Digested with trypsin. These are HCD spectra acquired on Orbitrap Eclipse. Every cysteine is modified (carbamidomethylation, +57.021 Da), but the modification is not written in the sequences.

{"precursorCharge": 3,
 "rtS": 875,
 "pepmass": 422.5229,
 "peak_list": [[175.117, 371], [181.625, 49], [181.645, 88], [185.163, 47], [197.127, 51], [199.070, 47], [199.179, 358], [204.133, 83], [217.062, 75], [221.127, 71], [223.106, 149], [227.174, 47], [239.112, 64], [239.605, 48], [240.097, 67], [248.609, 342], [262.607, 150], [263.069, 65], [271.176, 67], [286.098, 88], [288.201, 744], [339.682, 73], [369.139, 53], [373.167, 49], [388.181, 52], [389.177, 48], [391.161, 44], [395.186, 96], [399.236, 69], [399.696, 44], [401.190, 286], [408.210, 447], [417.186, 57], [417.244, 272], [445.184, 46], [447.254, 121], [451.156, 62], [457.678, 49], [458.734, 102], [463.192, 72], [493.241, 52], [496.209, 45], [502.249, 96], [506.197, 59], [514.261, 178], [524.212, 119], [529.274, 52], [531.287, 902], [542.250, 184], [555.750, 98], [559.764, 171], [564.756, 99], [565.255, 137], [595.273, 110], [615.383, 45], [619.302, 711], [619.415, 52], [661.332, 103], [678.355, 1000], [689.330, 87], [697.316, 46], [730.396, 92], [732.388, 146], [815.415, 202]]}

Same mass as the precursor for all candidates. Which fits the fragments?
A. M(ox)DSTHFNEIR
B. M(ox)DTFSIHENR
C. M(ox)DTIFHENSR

Answer: A (M(ox)DSTHFNEIR).

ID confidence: 99%
What each peak is: y1 (175.117), b2-64 (199.070), TH internal (239.112), b2 (263.069), y2-17 (271.176), y2 (288.201), y5^2 (339.682), FNE internal (391.161), y3-18 (399.236), y6-17^2 (399.696), precursor-64^3 (401.190), y6^2 (408.210), y3 (417.244), y7^2 (458.734), y8-18^2 (493.241), y8^2 (502.249), y4-17 (514.261), b5-64 (524.212), y4 (531.287), y9^2 (559.764), y5-17 (661.332), y5 (678.355), y6 (815.415)